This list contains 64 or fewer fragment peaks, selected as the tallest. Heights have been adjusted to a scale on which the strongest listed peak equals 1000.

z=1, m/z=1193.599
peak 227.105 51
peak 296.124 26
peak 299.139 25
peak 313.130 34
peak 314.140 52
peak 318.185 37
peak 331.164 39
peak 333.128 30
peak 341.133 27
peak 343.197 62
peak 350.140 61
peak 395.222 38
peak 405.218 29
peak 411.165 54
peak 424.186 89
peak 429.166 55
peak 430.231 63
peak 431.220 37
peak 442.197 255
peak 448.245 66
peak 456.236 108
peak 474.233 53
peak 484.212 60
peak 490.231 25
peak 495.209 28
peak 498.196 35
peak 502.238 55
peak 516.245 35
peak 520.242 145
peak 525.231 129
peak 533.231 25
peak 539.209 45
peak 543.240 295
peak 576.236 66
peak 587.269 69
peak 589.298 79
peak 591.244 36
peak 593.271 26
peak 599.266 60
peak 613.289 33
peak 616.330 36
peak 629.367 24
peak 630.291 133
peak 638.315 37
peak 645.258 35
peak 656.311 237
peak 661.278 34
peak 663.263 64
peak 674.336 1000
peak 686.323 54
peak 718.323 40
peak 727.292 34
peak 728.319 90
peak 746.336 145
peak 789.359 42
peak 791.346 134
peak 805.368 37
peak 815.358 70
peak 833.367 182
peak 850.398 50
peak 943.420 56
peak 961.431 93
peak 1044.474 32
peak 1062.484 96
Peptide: GLFSDPESQTL, fairly confident
Modifications: none
Calculated monoisotopic mass: 1192.5612 Da
Matched intensity: 64%
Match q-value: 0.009
Stretches of unproven order: G1-F3, P6-E7
Peak annotations: y4+ (448.25), y6+ +PE (674.34), y7+ +D (789.36), b3+ +GLF (318.19), b4+ +S (405.22), b5+ +D (520.24), b7+ +PE (746.34), b8+ +S (833.37), b9+ +Q (961.43), b10+ +T (1062.48), y3-H2O+ (343.20), y4-H2O+ (430.23), y6-H2O+ (656.31), b5-H2O+ (502.24), b6-H2O+ (599.27), b7-H2O+ (728.32), b8-H2O+ (815.36), b9-H2O+ (943.42), b10-H2O+ (1044.47), a8+ (805.37), internal PE (227.11), internal PES-H2O (296.12), internal PES (314.14), internal FSD (350.14), internal SDPE (429.17), internal PESQ (442.20), internal PESQT (543.24)

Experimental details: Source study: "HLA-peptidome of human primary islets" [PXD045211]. Organism(s): Homo sapiens. Sample details: material: pancreatic islets; clinical group: non-diabetic donor; treatment: none (untreated); extract: HLA class I-bound peptides (W6/32 immunoprecipitation). Enzyme: none (no digestion step). The peptides were measured on timsTOF SCP.